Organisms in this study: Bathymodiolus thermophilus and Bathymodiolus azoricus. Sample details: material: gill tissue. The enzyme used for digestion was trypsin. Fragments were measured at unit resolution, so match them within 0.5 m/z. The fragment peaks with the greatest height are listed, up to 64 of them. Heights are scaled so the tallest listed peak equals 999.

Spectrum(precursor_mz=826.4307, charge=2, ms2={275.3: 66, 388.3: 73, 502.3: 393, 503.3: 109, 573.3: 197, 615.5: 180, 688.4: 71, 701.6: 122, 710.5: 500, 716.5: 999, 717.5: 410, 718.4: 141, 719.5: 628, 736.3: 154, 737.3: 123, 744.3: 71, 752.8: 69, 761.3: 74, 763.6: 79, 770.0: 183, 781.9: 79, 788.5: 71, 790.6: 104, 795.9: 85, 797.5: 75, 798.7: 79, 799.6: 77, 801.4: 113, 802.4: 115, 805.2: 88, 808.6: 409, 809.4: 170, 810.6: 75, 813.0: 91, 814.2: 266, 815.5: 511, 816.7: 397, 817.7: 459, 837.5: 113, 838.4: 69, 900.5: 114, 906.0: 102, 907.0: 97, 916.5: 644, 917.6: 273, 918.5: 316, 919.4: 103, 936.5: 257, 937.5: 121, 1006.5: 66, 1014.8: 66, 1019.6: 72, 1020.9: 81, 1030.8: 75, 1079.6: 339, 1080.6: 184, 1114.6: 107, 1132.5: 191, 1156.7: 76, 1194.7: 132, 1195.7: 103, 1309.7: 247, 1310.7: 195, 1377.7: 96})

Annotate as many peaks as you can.
y3 +AGK at 275.3; y4 +L at 388.3; y5 +N at 502.3; y6 +I at 615.5; y7 +T at 716.5; y8 +V at 815.5; y9 +T at 916.5; y10 +Y at 1079.6; y11 +D at 1194.7; y12 +D at 1309.7; y13^2+ +Q at 719.5; y14^2+ +T at 770.0; b5 at 573.3; b6 +Y at 736.3; b7 +T at 837.5; b8 +V at 936.5; b12 at 1377.7; y8-18 at 797.5; y13-18^2+ at 710.5; b8-18 at 918.5; b9-18 at 1019.6; a7 at 809.4; parent-18^2+ at 817.7; y5 iso1 at 503.3; y7 iso1 at 717.5; b7 iso1 at 838.4; y9 iso1 at 917.6; b8 iso1 at 937.5; y10 iso1 at 1080.6; y11 iso1 at 1195.7; y12 iso1 at 1310.7

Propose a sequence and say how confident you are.
LTQDDYTVTINLAGK (almost certain)

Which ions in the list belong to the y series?
y3, y4, y5, y6, y7, y8, y9, y10, y11, y12, y13 and y14.